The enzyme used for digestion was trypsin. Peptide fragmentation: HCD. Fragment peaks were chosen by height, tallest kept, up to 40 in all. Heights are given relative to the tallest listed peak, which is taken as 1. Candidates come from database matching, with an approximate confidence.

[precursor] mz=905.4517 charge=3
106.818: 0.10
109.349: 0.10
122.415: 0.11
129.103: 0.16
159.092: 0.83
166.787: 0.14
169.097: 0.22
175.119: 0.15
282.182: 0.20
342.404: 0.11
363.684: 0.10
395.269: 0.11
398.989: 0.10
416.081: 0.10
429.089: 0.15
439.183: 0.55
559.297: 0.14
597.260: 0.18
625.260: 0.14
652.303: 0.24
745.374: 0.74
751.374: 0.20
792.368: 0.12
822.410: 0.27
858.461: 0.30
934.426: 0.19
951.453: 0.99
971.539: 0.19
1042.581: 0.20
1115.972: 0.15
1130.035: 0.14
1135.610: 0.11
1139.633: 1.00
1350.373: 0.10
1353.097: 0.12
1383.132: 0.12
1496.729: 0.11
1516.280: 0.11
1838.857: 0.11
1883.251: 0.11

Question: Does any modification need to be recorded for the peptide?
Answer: Yes, this peptide has carbamylation on the N-terminus.

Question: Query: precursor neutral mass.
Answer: The m/z less the proton mass (1.00728), all multiplied by 3, is 2713.333 Da.

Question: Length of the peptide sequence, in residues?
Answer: Peptide length = 22 residues.

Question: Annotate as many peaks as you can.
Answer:
mz,ion
175.12,y1+ +R
559.30,y4+ +QQQ
745.37,y5+ +W
858.46,y6+ +I
971.54,y7+ +L
1042.58,y8+ +A
1139.63,y9+ +P
652.30,b5+
751.37,b6+ +V
822.41,b7+ +A
951.45,b8+ +E
934.43,b8-NH3+
1838.86,b16-H2O+
129.10,a1+
169.10,internal PA
282.18,internal PAL
439.18,internal PPED
625.26,internal PPEDW
159.09,imm W

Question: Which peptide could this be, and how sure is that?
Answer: (+43.01)-LTEHQVAEPPEDWPALIWQQQR 99%

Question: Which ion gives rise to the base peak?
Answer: The ion observed at m/z 1139.633 is y9+. It represents the last 9 residues (PALIWQQQR), charge 1+.

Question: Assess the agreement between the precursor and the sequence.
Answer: By calculation the m/z is 905.4489, which means an error of +3.1 ppm.